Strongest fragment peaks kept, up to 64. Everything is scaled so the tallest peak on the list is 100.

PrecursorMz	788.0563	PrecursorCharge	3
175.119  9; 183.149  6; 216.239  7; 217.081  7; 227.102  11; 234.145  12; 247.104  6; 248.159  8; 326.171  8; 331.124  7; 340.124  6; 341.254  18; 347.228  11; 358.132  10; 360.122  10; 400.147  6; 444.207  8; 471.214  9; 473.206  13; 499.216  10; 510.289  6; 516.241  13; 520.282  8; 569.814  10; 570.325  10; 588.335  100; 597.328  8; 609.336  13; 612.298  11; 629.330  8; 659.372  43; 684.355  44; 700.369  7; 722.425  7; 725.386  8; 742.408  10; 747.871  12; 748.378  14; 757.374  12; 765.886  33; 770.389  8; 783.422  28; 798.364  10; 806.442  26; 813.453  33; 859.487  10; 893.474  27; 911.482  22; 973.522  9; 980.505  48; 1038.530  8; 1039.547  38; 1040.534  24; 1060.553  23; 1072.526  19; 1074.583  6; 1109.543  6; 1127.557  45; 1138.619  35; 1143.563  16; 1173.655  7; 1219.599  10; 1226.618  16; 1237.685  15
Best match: SSAGNVLLGSADFYSSFAPGSVTK
Estimated confidence: almost certain
Runners-up: none in contention
Calculated monoisotopic mass: 2361.1489 Da
Intensity explained: 37%
Cleavages seen: 12 of 23
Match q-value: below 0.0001
From protein: GTPase IMAP family member GIMD1 (Gimd1, E9PW74)
Residues: 22-45
Neutral mass: 2361.147 Da
Order not shown by the fragments: S1-V6, G9-D12, P19-S21, T23-K24
Matched peaks: y2 = 248.159, y3 = 347.228, y6 = 588.335, y7 = 659.372, y8 = 806.442, y9 = 893.474, y10 = 980.505, y11 = 1143.563, b6 = 516.241, b7 = 629.330, b8 = 742.408, b12 = 1072.526, b13 = 1219.599, y6-18 = 570.325, b5-17 = 400.147, b6-17 = 499.216, b7-17 = 612.298, b8-17 = 725.386, internal-GSAD = 331.124

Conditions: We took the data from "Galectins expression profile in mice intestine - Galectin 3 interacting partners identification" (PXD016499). The sample comes from Mus musculus. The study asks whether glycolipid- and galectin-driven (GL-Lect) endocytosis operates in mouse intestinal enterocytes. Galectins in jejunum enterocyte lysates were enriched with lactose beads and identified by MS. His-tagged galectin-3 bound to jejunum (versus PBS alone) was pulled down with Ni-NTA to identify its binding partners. Sample details: strain: C57BL/6; material: jejunum enterocytes. Proteolysis was carried out with trypsin. Note that fragmentation was by HCD.